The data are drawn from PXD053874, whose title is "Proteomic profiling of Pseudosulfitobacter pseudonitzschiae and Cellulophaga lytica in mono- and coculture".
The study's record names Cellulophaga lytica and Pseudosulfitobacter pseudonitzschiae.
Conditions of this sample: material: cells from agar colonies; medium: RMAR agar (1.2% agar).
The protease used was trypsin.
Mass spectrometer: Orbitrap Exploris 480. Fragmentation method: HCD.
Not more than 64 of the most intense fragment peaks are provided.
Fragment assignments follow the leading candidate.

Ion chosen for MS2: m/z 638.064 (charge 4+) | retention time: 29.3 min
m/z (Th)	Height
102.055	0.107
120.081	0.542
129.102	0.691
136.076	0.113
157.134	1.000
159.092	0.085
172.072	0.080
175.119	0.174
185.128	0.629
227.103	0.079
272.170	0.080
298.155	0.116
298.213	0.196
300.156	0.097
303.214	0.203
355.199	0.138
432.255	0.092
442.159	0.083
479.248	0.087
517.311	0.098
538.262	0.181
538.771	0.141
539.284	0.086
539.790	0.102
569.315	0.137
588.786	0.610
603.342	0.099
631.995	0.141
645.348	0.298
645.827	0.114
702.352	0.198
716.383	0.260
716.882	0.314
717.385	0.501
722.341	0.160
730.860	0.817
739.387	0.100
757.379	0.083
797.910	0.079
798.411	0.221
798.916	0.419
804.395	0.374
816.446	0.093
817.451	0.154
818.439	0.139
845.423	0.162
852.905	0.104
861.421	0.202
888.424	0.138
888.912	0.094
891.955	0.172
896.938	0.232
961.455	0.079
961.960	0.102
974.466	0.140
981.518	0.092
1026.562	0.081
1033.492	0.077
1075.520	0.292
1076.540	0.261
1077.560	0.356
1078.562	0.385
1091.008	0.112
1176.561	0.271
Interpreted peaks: y1+ +R at 175.119, y2+ +K at 303.214, y3+ +E at 432.255, y4+ +H at 569.315, y5+ +F at 716.383, y6+ +E at 845.423, y7+ +E at 974.466, y8+ +T at 1075.520, y8++ at 538.262, y9+ +T at 1176.561, y9++ at 588.786, y11++ +NL at 702.352, y12++ +G at 730.860, y13++ +F at 804.395, y14++ +N at 861.421, y15++ +A at 896.938, y16++ +E at 961.455, y18++ +GS at 1033.492, y19++ +D at 1091.008, b2+ +AI at 185.128, b3+ +L at 298.213, b8+ at 757.379, y12-NH3++ at 722.341, y14-NH3++ at 852.905, y15-NH3++ at 888.424, a2+ at 157.134, GN internal at 172.072, LAD internal at 300.156, immonium E at 102.055, immonium F at 120.081, y16++ isotope at 961.960
Best candidate: AILADGSEANFGNLTTEEFHEKR [99%]
Chemical formula: C110H169N31O39; Matched intensity: 57%; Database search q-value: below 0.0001; From protein: D-lactate dehydrogenase (Cytochrome) (Celly_2821, F0RBI8); Residues: 165-187; Organism: Cellulophaga lytica; Residues whose order the peaks leave open: A1-I2, G6-S7, N13-L14